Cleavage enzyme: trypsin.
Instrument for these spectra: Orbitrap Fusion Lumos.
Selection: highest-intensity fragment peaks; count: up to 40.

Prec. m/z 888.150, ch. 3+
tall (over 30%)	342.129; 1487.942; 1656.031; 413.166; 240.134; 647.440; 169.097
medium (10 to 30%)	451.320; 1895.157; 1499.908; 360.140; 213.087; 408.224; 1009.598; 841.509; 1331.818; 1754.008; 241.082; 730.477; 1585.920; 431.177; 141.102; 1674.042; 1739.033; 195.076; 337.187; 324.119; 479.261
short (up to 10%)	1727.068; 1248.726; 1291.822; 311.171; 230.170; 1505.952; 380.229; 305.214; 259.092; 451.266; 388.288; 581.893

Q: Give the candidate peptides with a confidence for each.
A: (+42.01)-SETAPAAPAAPAPVEK(+304.21)T(+79.97)PVK(+304.21)
Assignment confidence: 99%
Other contenders: none found

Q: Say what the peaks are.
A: {"451.320": "y1", "647.440": "y3", "1585.920": "y8", "1754.008": "y10", "259.092": "b2", "360.140": "b3", "431.177": "b4", "730.477": "y4-H3PO4", "581.893": "y5-H3PO4++", "1291.822": "y6-H3PO4", "1487.942": "y8-H3PO4", "1656.031": "y10-H3PO4", "1727.068": "y11-H3PO4", "1895.157": "y13-H3PO4", "241.082": "b2-H2O", "342.129": "b3-H2O", "413.166": "b4-H2O", "141.102": "internal AP-CO", "169.097": "internal AP", "240.134": "internal APA", "311.171": "internal APAA", "337.187": "internal PAAP", "408.224": "internal PAAPA", "479.261": "internal PAAPAA", "305.214": "tag ion"}

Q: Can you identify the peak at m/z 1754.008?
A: That peak, m/z 1754.008, is y10: the last 10 residues (PAPVEKTPVK), charge 1+.

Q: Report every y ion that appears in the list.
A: y1, y3, y8 and y10.

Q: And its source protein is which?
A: Histone H1.3 (H1-3, P43277), residues 2 to 21.

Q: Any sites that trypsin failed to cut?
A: 1 left uncut: after K16.